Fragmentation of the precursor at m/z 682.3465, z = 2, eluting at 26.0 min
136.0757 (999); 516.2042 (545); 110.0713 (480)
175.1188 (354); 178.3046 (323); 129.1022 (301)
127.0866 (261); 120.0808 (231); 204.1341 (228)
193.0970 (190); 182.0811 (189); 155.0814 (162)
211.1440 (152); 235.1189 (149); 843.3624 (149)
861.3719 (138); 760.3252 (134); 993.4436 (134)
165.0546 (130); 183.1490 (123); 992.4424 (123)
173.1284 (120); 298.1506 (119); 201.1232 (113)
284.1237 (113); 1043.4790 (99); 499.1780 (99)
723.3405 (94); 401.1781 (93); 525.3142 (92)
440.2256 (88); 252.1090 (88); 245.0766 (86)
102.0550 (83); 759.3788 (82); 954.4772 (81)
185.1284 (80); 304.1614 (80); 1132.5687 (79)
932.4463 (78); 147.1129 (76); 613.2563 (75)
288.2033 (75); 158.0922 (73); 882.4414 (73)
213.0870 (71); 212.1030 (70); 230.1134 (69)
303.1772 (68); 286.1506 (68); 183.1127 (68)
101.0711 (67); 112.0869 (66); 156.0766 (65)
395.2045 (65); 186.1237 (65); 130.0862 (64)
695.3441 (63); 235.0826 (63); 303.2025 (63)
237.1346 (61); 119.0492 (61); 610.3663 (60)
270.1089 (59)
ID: REDDPFTVTVGK (prob. 0.99)
PTMs: none; Chemical formula: C59H94N16O21; Theoretical neutral mass: 1362.6779 Da; From protein: Nucleoside phosphorylase domain-containing protein (O3P69_014619, A0AAW0U0D3); Taxon: Scylla paramamosain; Observed mass: 1362.678 Da; Residues the ladder does not order: R1-E2, V8-T9
Peak identities: imm E (102.06); imm R-NH3 (112.09); imm F (120.08); y1-H2O (129.10); y1-NH3 (130.09); y1 (147.11); y2-H2O (186.12); y2 (204.13); b2 (286.15); y3 (303.20); b3 (401.18); b4-NH3 (499.18); b4 (516.20); b5 (613.26); b6 (760.33); b7-H2O (843.36); b7 (861.37); b9-H2O (1043.48)

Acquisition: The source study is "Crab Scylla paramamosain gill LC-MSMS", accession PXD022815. The sample comes from Scylla paramamosain. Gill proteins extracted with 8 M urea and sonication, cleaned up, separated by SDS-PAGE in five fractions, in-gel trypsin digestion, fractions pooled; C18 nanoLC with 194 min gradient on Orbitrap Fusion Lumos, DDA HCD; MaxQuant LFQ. The digest was prepared with trypsin. Note that the data were acquired on Orbitrap Fusion Lumos with HCD fragmentation.